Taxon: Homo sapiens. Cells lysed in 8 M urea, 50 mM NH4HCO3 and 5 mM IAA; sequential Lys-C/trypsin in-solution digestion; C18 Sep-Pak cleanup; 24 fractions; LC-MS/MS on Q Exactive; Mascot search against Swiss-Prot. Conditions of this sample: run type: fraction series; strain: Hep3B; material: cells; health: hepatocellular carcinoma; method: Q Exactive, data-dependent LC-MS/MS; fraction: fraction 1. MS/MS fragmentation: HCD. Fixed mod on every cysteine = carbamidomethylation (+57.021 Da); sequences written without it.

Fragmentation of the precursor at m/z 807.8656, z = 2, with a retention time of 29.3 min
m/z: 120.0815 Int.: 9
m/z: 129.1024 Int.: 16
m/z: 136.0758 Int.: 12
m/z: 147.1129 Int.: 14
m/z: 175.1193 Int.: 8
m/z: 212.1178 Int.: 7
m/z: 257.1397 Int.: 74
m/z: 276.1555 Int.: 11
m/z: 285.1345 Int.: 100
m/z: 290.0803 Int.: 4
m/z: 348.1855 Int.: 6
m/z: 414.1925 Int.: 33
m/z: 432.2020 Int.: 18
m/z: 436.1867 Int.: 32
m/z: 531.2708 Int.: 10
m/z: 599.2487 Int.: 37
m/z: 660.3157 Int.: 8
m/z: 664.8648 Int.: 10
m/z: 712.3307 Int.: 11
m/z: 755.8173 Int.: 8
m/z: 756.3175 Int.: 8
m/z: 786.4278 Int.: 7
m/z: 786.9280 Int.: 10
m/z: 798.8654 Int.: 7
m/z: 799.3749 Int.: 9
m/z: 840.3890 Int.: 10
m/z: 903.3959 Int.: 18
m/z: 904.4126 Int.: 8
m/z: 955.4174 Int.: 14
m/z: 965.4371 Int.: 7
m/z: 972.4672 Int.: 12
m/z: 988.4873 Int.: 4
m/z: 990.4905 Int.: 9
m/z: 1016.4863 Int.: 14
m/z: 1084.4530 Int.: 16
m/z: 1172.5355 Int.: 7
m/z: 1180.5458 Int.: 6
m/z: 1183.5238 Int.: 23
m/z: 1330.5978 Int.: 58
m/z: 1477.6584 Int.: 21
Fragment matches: 120.0815 is imm. F; 129.1024 is y1-H2O; 136.0758 is imm. Y; 147.1129 is y1; 257.1397 is a2; 276.1555 is y2; 285.1345 is b2; 290.0803 is internal CE; 414.1925 is b3-H2O; 432.2020 is b3; 436.1867 is y3; 531.2708 is b4; 599.2487 is y4; 660.3157 is b5; 712.3307 is y5; 798.8654 is precursor-H2O^2; 840.3890 is y6; 903.3959 is b7; 955.4174 is y7; 988.4873 is a8; 1016.4863 is b8; 1084.4530 is y8; 1183.5238 is y9; 1330.5978 is y10; 1477.6584 is y11
Proposed sequence: HFFVEDQIYCEK
Match confidence: very strong, 99%
Could also be: none found
Molecular formula: C74H103N17O22S
Theoretical neutral mass: 1613.7184 Da
Share of listed intensity explained: 83%
Protein match: PDZ and LIM domain protein 1 (PDLIM1, O00151)
Location: 298-309
Taxon: Homo sapiens
Residues the ladder does not order: none